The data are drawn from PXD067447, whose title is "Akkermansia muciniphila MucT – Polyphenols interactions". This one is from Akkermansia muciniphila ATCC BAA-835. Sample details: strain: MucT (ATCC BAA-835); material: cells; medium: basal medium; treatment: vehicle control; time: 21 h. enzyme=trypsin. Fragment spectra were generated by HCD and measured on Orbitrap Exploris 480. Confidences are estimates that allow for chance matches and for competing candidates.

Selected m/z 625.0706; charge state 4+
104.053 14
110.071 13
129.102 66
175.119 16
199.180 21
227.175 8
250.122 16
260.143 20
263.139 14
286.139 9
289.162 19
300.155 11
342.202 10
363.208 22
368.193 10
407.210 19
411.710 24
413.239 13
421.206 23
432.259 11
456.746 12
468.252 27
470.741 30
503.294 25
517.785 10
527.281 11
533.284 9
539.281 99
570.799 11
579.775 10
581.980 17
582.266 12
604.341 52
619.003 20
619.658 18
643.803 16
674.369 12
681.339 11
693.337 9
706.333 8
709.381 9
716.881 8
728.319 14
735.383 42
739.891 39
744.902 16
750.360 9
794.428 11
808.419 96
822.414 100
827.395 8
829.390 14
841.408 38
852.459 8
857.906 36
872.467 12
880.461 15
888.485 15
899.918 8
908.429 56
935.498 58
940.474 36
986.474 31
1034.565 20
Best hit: ILDAIGVTGGTNVQFAHNREDNR
Match probability: 99%
Molecular formula: C105H169N35O36
Monoisotopic mass: 2496.2469 Da
Error: +2.5 ppm
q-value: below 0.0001
Measured neutral mass: 2496.253 Da
Order taken from the database: G6-V7, G10-T11, F15-D21
Marked peaks: Imm-H at 110.071; y_1 at 175.119; a_2 at 199.180; b_2 at 227.175; y_2 at 289.162; b_3 at 342.202; b_4 at 413.239; y_9(2+) at 579.775; y_10(2+) at 643.803; y_11(2+) at 693.337; y_12(2+) at 750.360; y_14(2+) at 829.390; y_15(2+) at 857.906; y_16-17(2+) at 899.918; y_16(2+) at 908.429; y_18(2+) at 986.474
Probable second peptide in the scan: MKHMEAIVLSMTAKER/3 at m/z 625.66, with b_2 at 260.143; y_3 at 432.259; y_4 at 503.294; y_5 at 604.341; b_6 at 728.319; y_6 at 735.383; y_7 at 822.414; b_7 at 841.408; y_8 at 935.498; b_8 at 940.474; y_9 at 1034.565